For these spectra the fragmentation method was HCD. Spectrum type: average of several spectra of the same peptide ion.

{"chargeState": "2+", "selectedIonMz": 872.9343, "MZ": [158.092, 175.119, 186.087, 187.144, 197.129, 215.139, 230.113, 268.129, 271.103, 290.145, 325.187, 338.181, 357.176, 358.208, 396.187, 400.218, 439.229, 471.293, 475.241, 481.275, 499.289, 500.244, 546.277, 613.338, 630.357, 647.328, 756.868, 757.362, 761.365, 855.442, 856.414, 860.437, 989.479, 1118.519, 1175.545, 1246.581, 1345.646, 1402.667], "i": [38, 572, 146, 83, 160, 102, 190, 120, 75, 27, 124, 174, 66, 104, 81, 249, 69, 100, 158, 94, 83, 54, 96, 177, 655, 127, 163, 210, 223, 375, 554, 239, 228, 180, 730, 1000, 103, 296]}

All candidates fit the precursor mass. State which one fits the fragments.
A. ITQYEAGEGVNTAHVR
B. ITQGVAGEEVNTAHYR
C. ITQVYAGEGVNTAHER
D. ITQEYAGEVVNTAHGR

Answer B: ITQGVAGEEVNTAHYR. The counts of b and y ions that match are 3 for A, 16 for B, 3 for C and 4 for D.

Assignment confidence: high, 99%
Peaks accounted for: 158.092 [y1-NH3], 175.119 [y1], 186.087 [QG internal], 187.144 [a2], 197.129 [b2-H2O], 215.139 [b2], 230.113 [TQ internal], 325.187 [b3-H2O], 338.181 [y2], 357.176 [VAGE internal], 400.218 [b4], 471.293 [a5], 475.241 [y3], 481.275 [b5-H2O], 499.289 [b5], 546.277 [y4], 647.328 [y5], 756.868 [y14-H2O(2+)], 757.362 [y14-NH3(2+)], 761.365 [y6], 860.437 [y7], 989.479 [y8], 1118.519 [y9], 1175.545 [y10], 1246.581 [y11], 1345.646 [y12], 1402.667 [y13]